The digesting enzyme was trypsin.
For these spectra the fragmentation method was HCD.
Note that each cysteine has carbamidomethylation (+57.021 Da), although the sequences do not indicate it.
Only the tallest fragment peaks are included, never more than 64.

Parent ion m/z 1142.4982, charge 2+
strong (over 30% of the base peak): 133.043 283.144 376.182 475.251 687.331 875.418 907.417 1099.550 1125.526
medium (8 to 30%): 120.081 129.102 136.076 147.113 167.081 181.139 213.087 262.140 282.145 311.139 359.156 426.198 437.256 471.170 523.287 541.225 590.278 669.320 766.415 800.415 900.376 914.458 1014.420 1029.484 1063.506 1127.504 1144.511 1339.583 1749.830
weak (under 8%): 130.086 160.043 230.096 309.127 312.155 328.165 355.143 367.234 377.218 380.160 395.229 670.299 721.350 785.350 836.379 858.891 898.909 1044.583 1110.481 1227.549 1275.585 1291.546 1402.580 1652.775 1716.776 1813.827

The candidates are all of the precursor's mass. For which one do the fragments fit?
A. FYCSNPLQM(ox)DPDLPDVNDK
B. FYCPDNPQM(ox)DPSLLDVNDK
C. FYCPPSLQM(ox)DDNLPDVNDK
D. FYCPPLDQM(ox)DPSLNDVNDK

C, FYCPPSLQM(ox)DDNLPDVNDK. Matched b and y ions per candidate: 12 for A, 11 for B, 17 for C and 11 for D.

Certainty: almost certain, 99%
Labelled peaks:
- 687.331: y6
- 907.417: y16++
- 133.043: imm. C(cam)
- 875.418: y16-CH4SO++
- 283.144: a2
- 376.182: y3
- 475.251: y4
- 311.139: b2
- 120.081: imm. F
- 471.170: b3
- 541.225: internal PDVND
- 262.140: y2
- 136.076: imm. Y
- 147.113: y1
- 914.458: y8
- 213.087: internal PD
- 359.156: y3-NH3
- 523.287: internal PPSLQ
- 800.415: y7
- 282.145: internal PPS
- 1029.484: y9
- 129.102: y1-H2O
- 1144.511: y10
- 669.320: y6-H2O
- 426.198: internal PDVN
- 590.278: y5
- 1749.830: y16-CH4SO
- 395.229: internal PPSL
- 670.299: y6-NH3
- 130.086: y1-NH3
- 312.155: internal PDV
- 1227.549: y11-CH4SO
- 1813.827: y16
- 898.909: y16-NH3++
- 858.891: y15++
- 1652.775: y15-CH4SO
- 355.143: internal CPP
- 1291.546: y11
- 1716.776: y15
- 1402.580: y12-NH3